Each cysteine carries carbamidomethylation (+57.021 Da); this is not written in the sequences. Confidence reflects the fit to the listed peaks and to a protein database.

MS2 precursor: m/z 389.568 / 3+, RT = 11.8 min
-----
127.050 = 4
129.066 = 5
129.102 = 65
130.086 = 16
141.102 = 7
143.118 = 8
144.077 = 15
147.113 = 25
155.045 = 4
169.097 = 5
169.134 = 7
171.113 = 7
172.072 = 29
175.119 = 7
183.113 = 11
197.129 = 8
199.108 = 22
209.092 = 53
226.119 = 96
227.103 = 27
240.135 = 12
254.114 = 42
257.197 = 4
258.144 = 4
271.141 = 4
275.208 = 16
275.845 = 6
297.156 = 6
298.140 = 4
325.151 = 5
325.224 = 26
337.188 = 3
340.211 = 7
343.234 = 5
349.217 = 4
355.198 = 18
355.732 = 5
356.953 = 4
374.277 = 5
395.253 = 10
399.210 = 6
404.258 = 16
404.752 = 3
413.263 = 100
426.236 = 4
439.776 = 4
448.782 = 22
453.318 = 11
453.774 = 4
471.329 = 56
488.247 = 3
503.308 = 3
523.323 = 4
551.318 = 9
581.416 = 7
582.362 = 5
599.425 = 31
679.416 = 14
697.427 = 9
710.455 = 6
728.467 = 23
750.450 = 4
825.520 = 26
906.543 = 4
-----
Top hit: [+43.0058]-QVAPEKPVKK
Match confidence: 99%
Molecular formula: C52H91N15O15 | Calculated monoisotopic mass: 1165.6819 Da | From protein: Activated RNA polymerase II transcriptional coactivator p15 (SUB1, P53999) | Residues: 30-39 | Organism: Homo sapiens
Assignments: 147.113 = y1, 275.208 = y2, 374.277 = y3, 471.329 = y4, 599.425 = y5, 728.467 = y6, 825.520 = y7, 413.263 = y7 2+, 275.845 = y7 3+, 448.782 = y8 2+, 172.072 = b1, 271.141 = b2, 129.102 = y1-H2O, 130.086 = y1-NH3, 257.197 = y2-H2O, 453.318 = y4-H2O, 710.455 = y6-H2O, 355.732 = y6-H2O 2+, 404.258 = y7-H2O 2+, 404.752 = y7-NH3 2+, 439.776 = y8-H2O 2+, 254.114 = b2-NH3, 325.151 = b3-NH3, 144.077 = a1, 141.102 = internal-AP-CO, 143.118 = internal-VA-CO, 169.097 = internal-AP, 169.134 = internal-PV-CO, 171.113 = internal-VA, 197.129 = internal-PV, 199.108 = internal-PE-CO, 209.092 = internal-PE-H2O, 227.103 = internal-PE, 240.135 = internal-EK-H2O, 258.144 = internal-EK, 298.140 = internal-APE, 325.224 = internal-KPV, 337.188 = internal-PEK-H2O, 355.198 = internal-PEK, 426.236 = internal-APEK, 551.318 = internal-PEKPV, 679.416 = internal-PEKPVK

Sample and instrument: The specimen is from Homo sapiens. Experimental condition: clinical group: histologically normal; time: fetal; material: ovary; extract: basic reversed-phase peptide fractionation; method: basic reversed-phase fractionation, LTQ Orbitrap Elite; fraction: 07. Protease for the digest: trypsin. Fragmented by HCD.